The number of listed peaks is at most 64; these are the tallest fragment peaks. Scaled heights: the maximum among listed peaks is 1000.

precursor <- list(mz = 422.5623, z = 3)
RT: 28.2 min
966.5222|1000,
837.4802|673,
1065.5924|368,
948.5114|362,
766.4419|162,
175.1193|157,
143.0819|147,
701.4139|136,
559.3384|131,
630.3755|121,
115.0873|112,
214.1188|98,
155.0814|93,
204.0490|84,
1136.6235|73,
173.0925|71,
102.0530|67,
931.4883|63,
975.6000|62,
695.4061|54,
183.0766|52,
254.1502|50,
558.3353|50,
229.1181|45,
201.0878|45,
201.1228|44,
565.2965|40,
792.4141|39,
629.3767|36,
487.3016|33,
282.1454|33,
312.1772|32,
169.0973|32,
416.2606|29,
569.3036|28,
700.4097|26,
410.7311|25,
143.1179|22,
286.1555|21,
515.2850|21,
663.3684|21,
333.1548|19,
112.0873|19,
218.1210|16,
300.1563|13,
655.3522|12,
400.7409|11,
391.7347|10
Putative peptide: EAVEAAINRHR (99%)
Mods: none; Chemical formula: C52H88N20O17; Theoretical neutral mass: 1264.6636 Da; Error: +1.1 ppm; Share of listed intensity explained: 69%; Bond coverage: 8 of 10; Source protein: Glutamine--tRNA ligase (QARS1, P47897); Order not fixed by the main ion series: I7-R9
Assignments: 102.0530 (a1), 112.0873 (imm R-NH3), 173.0925 (a2), 175.1193 (y1), 183.0766 (b2-H2O), 201.0878 (b2), 201.1228 (VE-CO internal), 229.1181 (VE internal), 282.1454 (b3-H2O), 300.1563 (b3), 312.1772 (y2), 410.7311 (y7-NH3²⁺), 565.2965 (y4-NH3), 695.4061 (y5), 766.4419 (y6), 837.4802 (y7), 948.5114 (y8-H2O), 966.5222 (y8), 1065.5924 (y9), 1136.6235 (y10)
Probable co-eluting peptide: AAAAAALQR, 2+, precursor 421.75. Ions: 143.0819 (b2), 214.1188 (b3), 416.2606 (y3), 487.3016 (y4), 558.3353 (y5), 629.3767 (y6), 700.4097 (y7)

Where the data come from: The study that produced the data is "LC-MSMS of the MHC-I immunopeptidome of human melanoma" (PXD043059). Derived from Homo sapiens. Sample conditions: extract: MHC class I immunoprecipitated peptides. Peptides analyzed as is, no protease digest. Mass spectrometer: orbitrap.